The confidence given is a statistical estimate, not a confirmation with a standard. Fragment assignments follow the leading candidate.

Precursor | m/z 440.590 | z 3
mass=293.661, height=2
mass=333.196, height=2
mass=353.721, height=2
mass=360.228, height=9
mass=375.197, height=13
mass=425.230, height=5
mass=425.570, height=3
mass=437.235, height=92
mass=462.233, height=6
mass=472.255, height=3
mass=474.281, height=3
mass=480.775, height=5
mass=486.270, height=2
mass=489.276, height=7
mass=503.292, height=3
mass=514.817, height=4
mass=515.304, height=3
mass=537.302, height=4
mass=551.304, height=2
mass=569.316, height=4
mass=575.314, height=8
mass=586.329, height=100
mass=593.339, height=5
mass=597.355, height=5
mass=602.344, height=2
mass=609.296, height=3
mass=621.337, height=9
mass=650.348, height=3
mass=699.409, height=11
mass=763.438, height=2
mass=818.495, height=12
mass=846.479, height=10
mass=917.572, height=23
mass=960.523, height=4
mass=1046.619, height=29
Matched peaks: y4 at 489.276, y5 +P at 586.329, y6 +I at 699.409, y7 +F at 846.479, y8++ +N at 480.775, y9++ +L at 537.302, b3 +FVL at 360.228, b5 +NF at 621.337, b8 +IPE at 960.523, y4-NH3 at 472.255, a5 at 593.339
Sequence: FVLNFIPEGKR
How sure: 99%
Other contenders: none in contention
PTMs: none
Calculated monoisotopic mass: 1318.7398 Da
Share of listed intensity explained: 42%
Bond coverage: 7 of 10
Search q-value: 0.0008
Residues the ladder does not order: F1-V2, G9-R11

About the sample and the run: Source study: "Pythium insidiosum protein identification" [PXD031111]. The analysed material came from Pythium sp. PV So7. The study profiles the secreted/extracellular proteome (secretome) of the human and animal pathogenic oomycete Pythium insidiosum, strain Pi-S, a clinical isolate. Cell-free culture filtrates from cultures grown at ambient (25 °C) and body (37 °C) temperature were analysed in duplicate to find temperature-responsive secreted proteins. The sample: strain: Pi-S; material: cell-free culture filtrate; medium: Sabouraud dextrose broth; time: 7 days; treatment: 25 °C (ambient temperature). The peptides result from digestion with trypsin. Instrument = Bruker Daltonics micrOTOF series.